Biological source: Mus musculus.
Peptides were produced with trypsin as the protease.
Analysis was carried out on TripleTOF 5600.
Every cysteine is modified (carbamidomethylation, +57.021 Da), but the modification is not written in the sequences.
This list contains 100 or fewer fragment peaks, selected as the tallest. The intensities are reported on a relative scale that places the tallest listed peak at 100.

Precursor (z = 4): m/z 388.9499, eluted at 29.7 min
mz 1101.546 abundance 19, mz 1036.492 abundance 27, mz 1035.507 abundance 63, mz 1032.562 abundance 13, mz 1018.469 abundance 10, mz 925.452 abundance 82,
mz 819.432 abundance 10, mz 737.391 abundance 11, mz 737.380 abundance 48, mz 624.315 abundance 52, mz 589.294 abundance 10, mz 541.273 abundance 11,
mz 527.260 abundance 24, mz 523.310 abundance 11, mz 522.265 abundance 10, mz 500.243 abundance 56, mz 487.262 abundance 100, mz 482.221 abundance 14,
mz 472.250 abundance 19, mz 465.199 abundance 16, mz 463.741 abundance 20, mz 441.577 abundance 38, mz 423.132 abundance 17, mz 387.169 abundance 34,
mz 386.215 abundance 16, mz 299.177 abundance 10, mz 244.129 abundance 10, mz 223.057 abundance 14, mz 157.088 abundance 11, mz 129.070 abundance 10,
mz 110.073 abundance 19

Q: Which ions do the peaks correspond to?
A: {"y4": 487.262, "y4 2+": 244.129, "y5": 624.315, "y6": 737.391, "y8": 925.452, "y9 2+": 527.260, "y11 3+": 441.577, "b3": 387.169, "b4": 500.243, "y9-H2O": 1035.507, "y9-NH3": 1036.492, "a4": 472.250, "imm(H)": 110.073}

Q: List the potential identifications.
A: DDRIQGMLHPNTR (90%)